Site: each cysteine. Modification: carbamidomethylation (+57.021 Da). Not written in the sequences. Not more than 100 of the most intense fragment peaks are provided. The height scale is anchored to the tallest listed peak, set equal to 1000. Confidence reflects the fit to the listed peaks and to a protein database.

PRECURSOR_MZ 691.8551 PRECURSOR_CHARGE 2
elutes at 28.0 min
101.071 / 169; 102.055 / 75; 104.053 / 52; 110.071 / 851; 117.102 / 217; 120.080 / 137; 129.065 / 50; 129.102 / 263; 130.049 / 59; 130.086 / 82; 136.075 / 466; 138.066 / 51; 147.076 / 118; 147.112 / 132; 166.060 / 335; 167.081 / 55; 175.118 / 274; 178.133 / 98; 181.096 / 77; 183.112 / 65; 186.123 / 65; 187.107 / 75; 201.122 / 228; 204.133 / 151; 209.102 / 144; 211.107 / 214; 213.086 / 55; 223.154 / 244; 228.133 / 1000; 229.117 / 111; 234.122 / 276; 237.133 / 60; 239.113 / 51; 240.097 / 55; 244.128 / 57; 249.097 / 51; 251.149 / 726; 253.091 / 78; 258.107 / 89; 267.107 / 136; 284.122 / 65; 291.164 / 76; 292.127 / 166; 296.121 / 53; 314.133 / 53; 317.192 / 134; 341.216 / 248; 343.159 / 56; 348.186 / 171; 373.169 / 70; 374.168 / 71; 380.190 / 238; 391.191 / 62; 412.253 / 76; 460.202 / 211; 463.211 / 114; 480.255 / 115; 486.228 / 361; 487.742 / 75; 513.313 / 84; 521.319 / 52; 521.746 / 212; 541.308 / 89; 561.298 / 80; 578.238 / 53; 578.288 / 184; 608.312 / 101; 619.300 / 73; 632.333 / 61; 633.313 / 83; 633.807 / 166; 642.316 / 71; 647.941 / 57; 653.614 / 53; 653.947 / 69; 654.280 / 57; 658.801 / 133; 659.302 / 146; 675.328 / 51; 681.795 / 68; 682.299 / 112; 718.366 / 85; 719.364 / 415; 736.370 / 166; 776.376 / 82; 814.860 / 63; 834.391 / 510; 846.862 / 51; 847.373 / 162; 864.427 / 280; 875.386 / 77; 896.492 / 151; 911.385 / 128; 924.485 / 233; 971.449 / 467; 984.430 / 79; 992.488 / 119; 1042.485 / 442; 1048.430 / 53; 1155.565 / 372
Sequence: VQIAHDSAGLSER - 99%
Precursor error: +0.5 ppm
Intensity explained: 41%
Cleavages seen: 10 of 12
Protein: KH-type splicing regulatory protein (KHSRP, A0A671TIZ9)
Neutral mass: 1381.696 Da
Order not fixed by the main ion series: G9-L10, S11-E12
Peak assignments: 101.071 -> immonium Q, 102.055 -> immonium E, 110.071 -> immonium H, 175.118 -> y1, 211.107 -> b2-NH3, 228.133 -> b2, 341.216 -> b3, 374.168 -> y3-NH3, 391.191 -> y3, 412.253 -> b4, 486.228 -> y9(2+), 521.746 -> y10(2+), 561.298 -> y5, 578.288 -> y11(2+), 632.333 -> y6, 633.313 -> y12-H2O(2+), 633.807 -> y12-NH3(2+), 642.316 -> y12(2+), 719.364 -> y7, 834.391 -> y8, 971.449 -> y9, 1042.485 -> y10, 1155.565 -> y11
Apparently also in the isolation window: LHETAAMAAQHSM(ox)VDDGSGK, 3+, precursor 691.31. Ions: 147.112 -> y1, 204.133 -> y2, 251.149 -> b2, 291.164 -> y3, 348.186 -> y4, 380.190 -> b3, 463.211 -> y5, 578.238 -> y6, 1048.430 -> y10

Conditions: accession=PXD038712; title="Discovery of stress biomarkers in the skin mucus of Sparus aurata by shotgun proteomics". Species of origin: Sparus aurata. Cleavage enzyme: trypsin. The spectra were recorded on Q Exactive.